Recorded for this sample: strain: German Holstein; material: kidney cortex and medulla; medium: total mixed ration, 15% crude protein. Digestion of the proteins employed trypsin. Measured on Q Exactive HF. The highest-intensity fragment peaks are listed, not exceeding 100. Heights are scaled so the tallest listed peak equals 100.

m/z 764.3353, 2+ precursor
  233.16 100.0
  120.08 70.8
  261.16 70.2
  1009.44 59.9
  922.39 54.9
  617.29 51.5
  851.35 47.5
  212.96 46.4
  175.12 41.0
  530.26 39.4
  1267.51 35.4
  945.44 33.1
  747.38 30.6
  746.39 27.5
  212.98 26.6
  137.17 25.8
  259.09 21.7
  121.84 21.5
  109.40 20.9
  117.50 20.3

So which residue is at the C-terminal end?
Arginine, written R.

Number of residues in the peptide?
13 residues.

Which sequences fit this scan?
FLEESASM(ox)SPEER (99%)

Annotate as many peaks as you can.
Imm-F 120.08
y1 175.12
a2 233.16
internal EE 259.09
b2 261.16
y4 530.26
y5 617.29
y7 851.35
y8 922.39
y9 1009.44
y11 1267.51

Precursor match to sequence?
Computed m/z 764.3352, giving +0.1 ppm error.

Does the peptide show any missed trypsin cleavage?
There are none.

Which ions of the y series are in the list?
y1, y4, y5, y7, y8, y9 and y11.